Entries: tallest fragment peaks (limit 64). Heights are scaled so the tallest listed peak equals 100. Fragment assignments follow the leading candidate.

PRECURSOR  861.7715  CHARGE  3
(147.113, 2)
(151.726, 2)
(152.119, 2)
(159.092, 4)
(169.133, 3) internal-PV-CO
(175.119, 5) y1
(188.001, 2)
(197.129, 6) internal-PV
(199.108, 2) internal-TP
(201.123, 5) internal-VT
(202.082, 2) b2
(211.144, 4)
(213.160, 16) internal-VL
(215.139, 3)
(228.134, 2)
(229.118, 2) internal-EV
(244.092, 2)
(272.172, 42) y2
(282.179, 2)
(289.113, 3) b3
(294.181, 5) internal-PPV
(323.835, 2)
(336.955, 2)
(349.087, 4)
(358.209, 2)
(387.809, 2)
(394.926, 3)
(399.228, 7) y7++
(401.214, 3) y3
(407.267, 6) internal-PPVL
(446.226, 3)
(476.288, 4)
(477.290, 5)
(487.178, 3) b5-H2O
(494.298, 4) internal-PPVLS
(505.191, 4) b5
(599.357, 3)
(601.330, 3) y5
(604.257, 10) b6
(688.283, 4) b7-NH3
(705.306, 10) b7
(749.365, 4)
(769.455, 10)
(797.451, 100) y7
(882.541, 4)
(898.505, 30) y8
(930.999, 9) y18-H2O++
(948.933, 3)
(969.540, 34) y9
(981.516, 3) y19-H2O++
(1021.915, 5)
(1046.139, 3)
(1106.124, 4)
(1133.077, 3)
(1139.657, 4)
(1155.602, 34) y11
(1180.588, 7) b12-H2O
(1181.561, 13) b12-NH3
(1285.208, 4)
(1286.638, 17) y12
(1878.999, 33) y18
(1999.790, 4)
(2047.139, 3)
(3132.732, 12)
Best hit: SNSSEVTPPVLSVMGEATPVSIEPR
ID confidence: 99%
PTMs: none
Molecular formula: C110H183N29O40S
Share of listed intensity explained: 78%
Bond coverage: 14 of 24
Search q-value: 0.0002
Residues the ladder does not order: S1-N2, S4-E5, P8-V13, G15-E16, P19-V20, S21-I22

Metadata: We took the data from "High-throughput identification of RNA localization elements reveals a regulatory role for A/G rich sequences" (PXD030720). Biological source: Mus musculus. Recorded for this sample: material: RNA pull-down eluate from differentiated neuronal cell lysate; extract: desthiobiotinylated RNA affinity purification. Enzyme: trypsin. Data were collected on Q Exactive HF. Charge deconvolution was applied to those fragments whose charge was readable.